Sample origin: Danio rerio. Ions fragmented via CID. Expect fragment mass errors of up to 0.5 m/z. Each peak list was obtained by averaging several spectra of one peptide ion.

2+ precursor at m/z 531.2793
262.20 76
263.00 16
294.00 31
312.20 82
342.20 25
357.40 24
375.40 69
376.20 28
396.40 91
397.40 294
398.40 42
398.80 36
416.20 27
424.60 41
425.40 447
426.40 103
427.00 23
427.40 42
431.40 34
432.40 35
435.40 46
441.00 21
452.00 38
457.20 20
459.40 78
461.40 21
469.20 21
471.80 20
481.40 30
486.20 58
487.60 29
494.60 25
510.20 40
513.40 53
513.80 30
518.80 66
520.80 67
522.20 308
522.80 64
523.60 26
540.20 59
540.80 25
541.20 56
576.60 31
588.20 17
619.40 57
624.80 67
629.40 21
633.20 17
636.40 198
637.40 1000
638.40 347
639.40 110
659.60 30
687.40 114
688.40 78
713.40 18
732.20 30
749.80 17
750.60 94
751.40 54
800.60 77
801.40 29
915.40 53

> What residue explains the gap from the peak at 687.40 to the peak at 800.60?
The gap equals 113.20 and corresponds to leucine or isoleucine (L/I), which has a residue mass of 113.08.

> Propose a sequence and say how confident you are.
Q[-17.0265]SIIDFIDK
Reliability: 99%

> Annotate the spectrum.
mz,ion
262.20,y2+
375.40,y3+
637.40,y5+
750.60,y6+
312.20,b3+
425.40,b4+
540.20,b5+
687.40,b6+
800.60,b7+
915.40,b8+
619.40,y5-H2O+
397.40,a4+
426.40,b4+ M+1
638.40,y5+ M+1
751.40,y6+ M+1
801.40,b7+ M+1

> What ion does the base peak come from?
Identity of m/z 637.40: y5+ - the last 5 residues (DFIDK), charge 1+.

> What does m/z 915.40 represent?
m/z 915.40 is labelled b8+, which refers to the first 8 residues (QSIIDFID), charge 1+.